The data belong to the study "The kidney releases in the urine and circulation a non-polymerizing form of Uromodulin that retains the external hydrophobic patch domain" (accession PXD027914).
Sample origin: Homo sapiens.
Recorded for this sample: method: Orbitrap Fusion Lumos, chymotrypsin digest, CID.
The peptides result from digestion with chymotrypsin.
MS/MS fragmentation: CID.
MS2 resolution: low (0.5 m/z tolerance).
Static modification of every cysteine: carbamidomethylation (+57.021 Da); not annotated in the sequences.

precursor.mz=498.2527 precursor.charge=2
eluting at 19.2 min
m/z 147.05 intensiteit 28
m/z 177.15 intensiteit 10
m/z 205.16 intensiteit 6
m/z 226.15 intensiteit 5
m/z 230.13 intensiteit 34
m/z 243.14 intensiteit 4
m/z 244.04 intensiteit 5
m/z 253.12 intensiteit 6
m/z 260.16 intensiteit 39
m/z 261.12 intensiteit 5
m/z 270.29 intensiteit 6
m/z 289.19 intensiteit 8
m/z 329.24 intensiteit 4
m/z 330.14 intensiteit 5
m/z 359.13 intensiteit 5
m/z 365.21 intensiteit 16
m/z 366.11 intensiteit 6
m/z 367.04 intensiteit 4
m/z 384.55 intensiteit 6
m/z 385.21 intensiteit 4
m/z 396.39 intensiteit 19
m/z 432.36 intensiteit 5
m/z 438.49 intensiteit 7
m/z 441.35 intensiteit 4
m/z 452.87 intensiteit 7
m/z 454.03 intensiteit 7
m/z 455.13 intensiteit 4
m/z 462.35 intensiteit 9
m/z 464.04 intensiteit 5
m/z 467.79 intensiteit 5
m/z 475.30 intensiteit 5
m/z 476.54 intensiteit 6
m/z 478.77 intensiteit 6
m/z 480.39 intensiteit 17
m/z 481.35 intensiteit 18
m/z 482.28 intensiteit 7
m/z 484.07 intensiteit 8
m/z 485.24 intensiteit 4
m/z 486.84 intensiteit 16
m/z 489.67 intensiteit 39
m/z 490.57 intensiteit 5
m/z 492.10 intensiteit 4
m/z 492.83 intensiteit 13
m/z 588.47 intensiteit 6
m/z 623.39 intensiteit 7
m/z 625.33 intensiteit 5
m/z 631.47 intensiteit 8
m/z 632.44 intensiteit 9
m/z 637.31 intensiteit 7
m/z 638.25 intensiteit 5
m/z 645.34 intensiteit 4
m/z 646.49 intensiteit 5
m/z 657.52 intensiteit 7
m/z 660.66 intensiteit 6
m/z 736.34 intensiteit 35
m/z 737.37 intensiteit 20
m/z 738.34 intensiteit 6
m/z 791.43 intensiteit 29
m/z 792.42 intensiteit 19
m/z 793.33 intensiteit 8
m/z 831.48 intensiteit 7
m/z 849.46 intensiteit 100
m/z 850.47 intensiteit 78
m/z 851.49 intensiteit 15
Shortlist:
* GFCKGSVIQ [almost certain]
Modifications: only the fixed ones
Elemental formula: C43H70N12O13S
Monoisotopic mass: 994.4906 Da
Matched intensity: 48%
Organism: Bos taurus
Observed mass: 994.491 Da
Specificity: one end was not made by the enzyme
Order taken from the database: G1-F2, K4-S6
Ions assigned: 147.05 = y1; 177.15 = a2; 205.16 = b2; 243.14 = y2-NH3; 260.16 = y2; 365.21 = b3; 396.39 = y7^2+; 475.30 = b4-H2O; 489.67 = parent-H2O^2+; 631.47 = y6; 637.31 = b6; 736.34 = b7; 737.37 = b7 iso1; 791.43 = y7; 792.42 = y7 iso1; 831.48 = b8-H2O; 849.46 = b8